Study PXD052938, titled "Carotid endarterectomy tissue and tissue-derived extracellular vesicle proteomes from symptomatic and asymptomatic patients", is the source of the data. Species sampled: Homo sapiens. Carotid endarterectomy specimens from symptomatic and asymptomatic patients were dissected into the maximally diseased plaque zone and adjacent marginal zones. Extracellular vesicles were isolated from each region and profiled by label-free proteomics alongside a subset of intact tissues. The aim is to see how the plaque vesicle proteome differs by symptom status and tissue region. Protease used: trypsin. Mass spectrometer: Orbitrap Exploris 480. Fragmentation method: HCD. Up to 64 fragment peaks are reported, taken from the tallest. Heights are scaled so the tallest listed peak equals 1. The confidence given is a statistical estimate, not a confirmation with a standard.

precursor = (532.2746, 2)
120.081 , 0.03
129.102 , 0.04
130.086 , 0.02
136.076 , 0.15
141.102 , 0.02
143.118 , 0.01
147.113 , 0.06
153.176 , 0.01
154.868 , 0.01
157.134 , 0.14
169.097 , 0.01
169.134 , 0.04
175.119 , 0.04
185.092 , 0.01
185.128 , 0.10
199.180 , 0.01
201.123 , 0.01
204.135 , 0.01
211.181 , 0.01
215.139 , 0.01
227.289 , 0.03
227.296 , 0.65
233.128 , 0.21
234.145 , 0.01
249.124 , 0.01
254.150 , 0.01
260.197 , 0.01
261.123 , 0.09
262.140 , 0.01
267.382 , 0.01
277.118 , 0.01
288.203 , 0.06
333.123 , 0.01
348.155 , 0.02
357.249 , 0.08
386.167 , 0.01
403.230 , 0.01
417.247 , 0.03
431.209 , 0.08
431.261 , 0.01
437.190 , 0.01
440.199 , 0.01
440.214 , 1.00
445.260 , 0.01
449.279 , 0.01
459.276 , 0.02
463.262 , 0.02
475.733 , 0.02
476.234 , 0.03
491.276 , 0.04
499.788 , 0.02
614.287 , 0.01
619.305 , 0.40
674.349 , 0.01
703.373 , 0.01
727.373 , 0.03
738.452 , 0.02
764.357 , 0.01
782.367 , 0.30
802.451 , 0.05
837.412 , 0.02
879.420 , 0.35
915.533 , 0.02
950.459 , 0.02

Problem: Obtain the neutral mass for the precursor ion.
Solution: It comes to 1062.535 Da, via (m/z − 1.00728) × 2.

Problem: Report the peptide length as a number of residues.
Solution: 9 residues.

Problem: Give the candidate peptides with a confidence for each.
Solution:
- LAPYSDELR, probability 0.99

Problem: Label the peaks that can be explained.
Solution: 175.119 -> y1 +R, 288.203 -> y2 +L, 417.247 -> y3 +E, 619.305 -> y5 +SD, 782.367 -> y6 +Y, 879.420 -> y7 +P, 440.214 -> y7++, 950.459 -> y8 +A, 475.733 -> y8++, 185.128 -> b2 +LA, 764.357 -> y6-H2O, 431.209 -> y7-H2O++, 157.134 -> a2, 141.102 -> int AP-CO, 169.097 -> int AP, 233.128 -> int PY-CO, 261.123 -> int PY, 348.155 -> int PYS, 136.076 -> immonium Y

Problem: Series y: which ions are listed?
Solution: y1, y2, y3, y5, y6, y7 and y8.